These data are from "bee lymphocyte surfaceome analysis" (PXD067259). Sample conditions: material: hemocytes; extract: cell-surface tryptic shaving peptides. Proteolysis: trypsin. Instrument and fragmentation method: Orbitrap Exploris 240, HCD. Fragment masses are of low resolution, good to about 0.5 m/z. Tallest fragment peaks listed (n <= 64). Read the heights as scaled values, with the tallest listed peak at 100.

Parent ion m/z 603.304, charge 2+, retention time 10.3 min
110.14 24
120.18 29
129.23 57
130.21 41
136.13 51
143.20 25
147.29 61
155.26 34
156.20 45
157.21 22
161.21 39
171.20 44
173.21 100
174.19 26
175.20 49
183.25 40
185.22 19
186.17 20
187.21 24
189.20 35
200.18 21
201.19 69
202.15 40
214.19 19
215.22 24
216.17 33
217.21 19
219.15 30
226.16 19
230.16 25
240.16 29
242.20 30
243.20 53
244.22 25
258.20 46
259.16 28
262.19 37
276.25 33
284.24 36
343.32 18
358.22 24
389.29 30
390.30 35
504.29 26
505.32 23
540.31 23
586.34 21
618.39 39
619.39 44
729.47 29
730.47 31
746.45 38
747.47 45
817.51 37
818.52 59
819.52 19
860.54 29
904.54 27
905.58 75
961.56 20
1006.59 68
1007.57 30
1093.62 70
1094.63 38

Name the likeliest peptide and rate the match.
* ISTSAQNDLEK (prob. 0.99)

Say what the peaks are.
129.23 -> y(1)-H2O; 147.29 -> y(1); 173.21 -> a(2); 183.25 -> b(2)-H2O; 201.19 -> b(2); 276.25 -> y(2); 284.24 -> b(3)-H2O; 389.29 -> b(4) or y(3); 504.29 -> y(4); 618.39 -> y(5); 729.47 -> y(6)-NH3; 746.45 -> y(6); 817.51 -> y(7); 904.54 -> y(8)